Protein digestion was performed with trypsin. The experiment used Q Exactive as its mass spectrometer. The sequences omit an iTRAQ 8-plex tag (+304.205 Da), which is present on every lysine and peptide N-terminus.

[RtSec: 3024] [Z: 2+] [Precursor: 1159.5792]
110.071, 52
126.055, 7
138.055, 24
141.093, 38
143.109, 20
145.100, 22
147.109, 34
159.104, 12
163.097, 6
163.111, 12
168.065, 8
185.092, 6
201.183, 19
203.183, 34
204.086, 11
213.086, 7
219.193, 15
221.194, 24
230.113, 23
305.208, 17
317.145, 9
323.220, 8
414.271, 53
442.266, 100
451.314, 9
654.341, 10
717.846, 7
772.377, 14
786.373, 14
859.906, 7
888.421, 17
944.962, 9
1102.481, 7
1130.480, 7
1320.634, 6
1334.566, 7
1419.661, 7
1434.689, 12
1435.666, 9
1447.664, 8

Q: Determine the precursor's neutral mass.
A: 2317.144 Da, found by subtracting 1.00728 from the m/z and multiplying the difference by 2.

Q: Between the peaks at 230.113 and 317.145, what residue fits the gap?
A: Delta = 87.032; match: serine (S) (residue mass 87.032).

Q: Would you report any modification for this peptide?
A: The answer is no.

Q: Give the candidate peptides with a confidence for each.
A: HPDLSGFFDNHFGLISPN
ID confidence: almost certain, 99%
Lower-ranked matches: none found

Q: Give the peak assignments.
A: [(110.071, "imm. H"), (185.092, "internal SP"), (213.086, "y2-NH3+"), (230.113, "y2+"), (305.208, "whole tag"), (317.145, "y3+"), (414.271, "a1+"), (442.266, "b1+"), (654.341, "b3+"), (717.846, "b10++"), (786.373, "b11++"), (859.906, "b12++"), (888.421, "b13++"), (944.962, "b14++"), (1320.634, "b9+"), (1434.689, "b10+"), (1447.664, "y13-NH3+")]

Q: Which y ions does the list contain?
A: y2 and y3.

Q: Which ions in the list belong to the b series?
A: b1, b3, b9, b10, b11, b12, b13 and b14.